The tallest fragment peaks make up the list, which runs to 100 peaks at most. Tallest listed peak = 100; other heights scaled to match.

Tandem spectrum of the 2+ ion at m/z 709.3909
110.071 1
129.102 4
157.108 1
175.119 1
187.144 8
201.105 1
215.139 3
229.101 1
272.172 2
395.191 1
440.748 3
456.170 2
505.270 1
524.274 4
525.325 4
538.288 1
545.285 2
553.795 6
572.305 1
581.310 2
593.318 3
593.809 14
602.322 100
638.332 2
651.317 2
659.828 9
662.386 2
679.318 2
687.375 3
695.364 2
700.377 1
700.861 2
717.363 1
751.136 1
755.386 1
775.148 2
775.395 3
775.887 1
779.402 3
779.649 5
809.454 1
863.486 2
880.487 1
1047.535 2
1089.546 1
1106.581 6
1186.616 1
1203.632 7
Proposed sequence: TIPPEAFHPRPR
Probability: 99%
Modified residues: none; Error: +3.3 ppm; Share of listed intensity explained: 76%; Observed mass: 1416.767 Da; Residues whose order the peaks leave open: T1-I2, P9-R10
Ion assignments: H immonium 110.07, y1-H2O 157.11, y1 175.12, a2 187.14, b2 215.14, y2 272.17, int(PPEA) 395.19, y7^2 440.75, y8^2 505.27, y4 525.33, b5 538.29, y9-NH3^2 545.29, y9^2 553.80, y10-H2O^2 593.32, y10-NH3^2 593.81, y10^2 602.32, y5 662.39, int(PPEAFH) 679.32, parent-H2O^2 700.38, y6 809.45, y7 880.49, y9 1106.58, y10-NH3 1186.62, y10 1203.63

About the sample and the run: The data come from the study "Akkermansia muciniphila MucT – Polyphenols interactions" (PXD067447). The sample is from Akkermansia muciniphila ATCC BAA-835. Conditions of this sample: strain: MucT (ATCC BAA-835); material: cells; medium: basal medium; treatment: vehicle control; time: 21 h. Protein digestion was performed with trypsin. The peptide ions were fragmented by HCD; the mass spectrometer was Orbitrap Exploris 480.